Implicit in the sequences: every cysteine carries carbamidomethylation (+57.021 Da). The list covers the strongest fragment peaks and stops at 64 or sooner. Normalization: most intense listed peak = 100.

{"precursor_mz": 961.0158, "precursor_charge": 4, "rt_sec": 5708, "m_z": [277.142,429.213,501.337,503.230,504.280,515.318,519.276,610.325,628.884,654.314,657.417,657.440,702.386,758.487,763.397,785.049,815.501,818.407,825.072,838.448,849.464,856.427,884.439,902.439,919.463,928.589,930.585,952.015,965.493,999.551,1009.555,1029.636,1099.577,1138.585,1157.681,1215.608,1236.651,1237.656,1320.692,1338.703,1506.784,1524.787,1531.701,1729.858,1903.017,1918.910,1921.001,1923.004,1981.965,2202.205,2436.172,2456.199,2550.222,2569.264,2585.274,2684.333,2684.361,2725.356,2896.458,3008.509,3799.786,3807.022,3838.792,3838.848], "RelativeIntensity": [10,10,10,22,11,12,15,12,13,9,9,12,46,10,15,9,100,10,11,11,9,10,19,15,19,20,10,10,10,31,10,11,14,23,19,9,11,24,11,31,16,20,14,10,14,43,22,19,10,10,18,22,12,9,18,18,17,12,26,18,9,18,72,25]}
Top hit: KNADPQLAQATVTWNQNTNQFTLVGATIGTGVLAVAK - 90%
Molecular formula: C169H274N48O54
Theoretical neutral mass: 3840.0170 Da
Mass error: +4.4 ppm
Explained intensity: 42%
Protein: Uncharacterized protein (A0A6M4B9K2)
Measured neutral mass: 3840.034 Da
Peaks accounted for: {"501.34": "y5", "657.44": "y7", "758.49": "y8", "815.50": "y9", "928.59": "y10", "1029.64": "y11", "515.32": "y11^2+", "1157.68": "y13", "628.88": "y14^2+", "429.21": "b4", "654.31": "b6", "838.45": "b8", "519.28": "b10^2+", "1138.59": "b11", "1237.66": "b12", "1338.70": "b13", "1524.79": "b14", "1981.97": "b18", "2585.27": "b23", "2684.33": "b24", "610.33": "b12-H2O^2+", "1320.69": "b13-H2O", "1506.78": "b14-H2O", "2896.46": "b27-NH3", "3008.51": "b28-H2O"}

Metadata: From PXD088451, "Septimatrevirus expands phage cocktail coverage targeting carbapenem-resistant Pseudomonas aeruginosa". The protein sample was treated with trypsin for digestion. The experiment used timsTOF HT as its mass spectrometer.